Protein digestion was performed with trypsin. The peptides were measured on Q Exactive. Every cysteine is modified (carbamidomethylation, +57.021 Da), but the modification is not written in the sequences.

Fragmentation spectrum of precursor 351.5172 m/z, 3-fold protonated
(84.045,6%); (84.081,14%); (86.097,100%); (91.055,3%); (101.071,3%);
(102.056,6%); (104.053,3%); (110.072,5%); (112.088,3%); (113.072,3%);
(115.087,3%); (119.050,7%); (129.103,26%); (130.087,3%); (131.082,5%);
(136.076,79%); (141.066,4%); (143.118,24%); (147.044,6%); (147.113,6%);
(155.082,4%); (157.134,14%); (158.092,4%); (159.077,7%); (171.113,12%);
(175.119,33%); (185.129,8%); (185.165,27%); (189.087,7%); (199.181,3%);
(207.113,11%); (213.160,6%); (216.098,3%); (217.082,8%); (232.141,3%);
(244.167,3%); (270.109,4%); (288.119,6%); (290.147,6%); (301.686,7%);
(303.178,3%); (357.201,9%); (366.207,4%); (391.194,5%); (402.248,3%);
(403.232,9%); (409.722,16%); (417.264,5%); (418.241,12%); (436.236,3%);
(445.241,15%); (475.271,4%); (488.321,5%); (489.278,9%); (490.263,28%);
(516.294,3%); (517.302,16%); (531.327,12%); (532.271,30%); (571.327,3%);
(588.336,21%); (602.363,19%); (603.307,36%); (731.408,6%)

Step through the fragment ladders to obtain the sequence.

The precursor m/z of 351.5172 at charge 3+ translates to a neutral mass of 1051.530 Da.

y ions in order from the C-terminus, measured from water plus a proton (19.018):
y1 175.119: +156.101 = R
y2 290.147: +115.028 = D
y3 418.241: +128.094 = K
y4 531.327: +113.086 = L/I
y5 602.363: +71.036 = A
y6 731.408: +129.045 = E
Last y -> MH+ (whole peptide): 321.13 = a gap, left open

Together the steps give {321.13}EALKDR, with each open stretch written as its mass. Read L as L or I.

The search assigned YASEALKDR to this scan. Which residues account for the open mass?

Gap 321.13 -> YAS (321.132)
The peptide's calculated mass is 1051.530 Da.

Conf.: 99%
Annotation: Imm-E-H2O 84.05, Imm-K-NH3 84.08, Imm-L/I 86.10, Imm-E 102.06, Imm-R-NH3 112.09, internal AS-CO 131.08, Imm-Y 136.08, internal AS-H2O 141.07, internal AL-CO 157.13, y1-NH3 158.09, internal AS 159.08, y1 175.12, internal AL 185.13, internal SE-CO 189.09, a2 207.11, internal SE 217.08, internal ASE-H2O 270.11, internal ASE 288.12, y2 290.15, y5(2+) 301.69, y6-H2O(2+) 357.20, y6(2+) 366.21, y7(2+) 409.72, y3 418.24, y8-H2O(2+) 436.24, y8(2+) 445.24, y4 531.33, y5 602.36, y6 731.41